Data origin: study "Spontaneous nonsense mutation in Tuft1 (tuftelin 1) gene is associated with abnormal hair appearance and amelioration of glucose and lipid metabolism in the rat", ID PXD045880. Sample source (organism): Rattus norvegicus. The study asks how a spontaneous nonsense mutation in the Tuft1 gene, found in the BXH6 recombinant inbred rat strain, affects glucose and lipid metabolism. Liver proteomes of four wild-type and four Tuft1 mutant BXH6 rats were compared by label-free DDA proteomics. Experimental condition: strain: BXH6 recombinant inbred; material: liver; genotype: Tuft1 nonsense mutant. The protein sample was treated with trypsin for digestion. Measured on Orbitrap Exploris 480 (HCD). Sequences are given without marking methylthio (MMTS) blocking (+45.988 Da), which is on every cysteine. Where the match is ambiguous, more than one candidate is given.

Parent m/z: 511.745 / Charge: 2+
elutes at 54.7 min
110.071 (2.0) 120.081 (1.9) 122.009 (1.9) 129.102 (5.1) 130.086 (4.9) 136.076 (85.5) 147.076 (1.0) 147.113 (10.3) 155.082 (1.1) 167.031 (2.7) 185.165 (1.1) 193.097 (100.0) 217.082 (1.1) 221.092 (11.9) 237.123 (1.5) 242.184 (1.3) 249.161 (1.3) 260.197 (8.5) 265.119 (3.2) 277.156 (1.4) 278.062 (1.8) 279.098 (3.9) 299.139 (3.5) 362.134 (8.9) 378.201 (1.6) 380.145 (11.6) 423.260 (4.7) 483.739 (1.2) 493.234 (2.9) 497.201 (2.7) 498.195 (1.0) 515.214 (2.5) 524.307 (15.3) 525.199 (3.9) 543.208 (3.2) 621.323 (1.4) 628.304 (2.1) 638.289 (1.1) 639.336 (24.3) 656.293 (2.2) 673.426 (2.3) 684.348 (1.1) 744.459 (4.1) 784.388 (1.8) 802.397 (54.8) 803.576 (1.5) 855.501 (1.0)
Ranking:
- GYYDTYLK (firm, 99%)
Formula: C49H67N9O15; Explained intensity: 89%; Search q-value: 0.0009; Stretches of unproven order: G1-Y2
Ion assignments: y1-H2O = 129.102 | y1-NH3 = 130.086 | Imm-Y = 136.076 | y1 = 147.113 | a2 = 193.097 | DT internal = 217.082 | b2 = 221.092 | TY-CO internal = 237.123 | y2-H2O = 242.184 | YL-CO internal = 249.161 | y2 = 260.197 | TY internal = 265.119 | YL internal = 277.156 | YD internal = 279.098 | YDT-H2O internal = 362.134 | TYL internal = 378.201 | YDT internal = 380.145 | y3 = 423.260 | y4 = 524.307 | YYDT internal = 543.208 | y5-H2O = 621.323 | y5 = 639.336 | y6-H2O = 784.388 | y6 = 802.397